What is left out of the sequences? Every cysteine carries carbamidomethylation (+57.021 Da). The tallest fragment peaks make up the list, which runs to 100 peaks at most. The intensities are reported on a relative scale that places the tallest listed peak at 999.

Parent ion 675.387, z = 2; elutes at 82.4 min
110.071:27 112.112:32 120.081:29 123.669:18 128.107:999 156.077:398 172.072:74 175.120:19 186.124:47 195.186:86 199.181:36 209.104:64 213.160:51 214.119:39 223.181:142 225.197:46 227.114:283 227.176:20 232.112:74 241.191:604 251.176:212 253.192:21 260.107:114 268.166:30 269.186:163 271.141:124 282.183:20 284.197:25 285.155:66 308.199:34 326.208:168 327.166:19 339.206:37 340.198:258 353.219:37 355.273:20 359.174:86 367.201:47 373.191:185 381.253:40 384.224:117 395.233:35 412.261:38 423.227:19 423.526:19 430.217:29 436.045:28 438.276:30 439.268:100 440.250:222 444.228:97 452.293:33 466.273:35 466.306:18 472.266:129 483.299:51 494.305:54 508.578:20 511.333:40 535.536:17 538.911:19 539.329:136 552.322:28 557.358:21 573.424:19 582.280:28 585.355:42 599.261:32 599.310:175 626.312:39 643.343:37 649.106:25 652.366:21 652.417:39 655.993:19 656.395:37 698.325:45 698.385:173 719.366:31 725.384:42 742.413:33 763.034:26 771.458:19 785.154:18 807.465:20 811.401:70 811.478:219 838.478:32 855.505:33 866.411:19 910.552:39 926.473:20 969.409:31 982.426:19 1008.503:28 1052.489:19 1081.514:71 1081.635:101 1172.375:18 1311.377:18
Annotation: 110.071 is immonium H | 128.107 is a1 | 156.077 is y1 | 172.072 is internal-GN | 186.124 is internal-NV-CO | 209.104 is y2-H2O | 213.160 is internal-VL | 214.119 is internal-NV | 227.114 is y2 | 232.112 is internal-VC-CO | 241.191 is a2 | 251.176 is b2-H2O | 260.107 is internal-VC | 269.186 is b2 | 271.141 is internal-GNV | 284.197 is internal-VLA | 285.155 is internal-LGN | 308.199 is b3-H2O | 326.208 is b3 | 340.198 is y3 | 359.174 is internal-VCV | 373.191 is internal-LVC | 384.224 is internal-LGNV | 423.227 is b4-NH3 | 439.268 is y4 | 440.250 is b4 | 444.228 is internal-CVLA
Top candidate: (ac)-LLGNVLVCVLAH (prob. 99%)
Chemical formula: C61H104N16O16S
Explained intensity: 60%
Species: Homo sapiens
Precursor neutral mass: 1348.759 Da
Order not fixed by the main ion series: L1-L2, V5-C8

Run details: organism=Homo sapiens. Experimental condition: clinical group: histologically normal; time: adult; material: adrenal gland; extract: SDS-PAGE gel protein fractionation; method: gel fractionation, LTQ Orbitrap Elite; fraction: 22. Fragmentation used: HCD.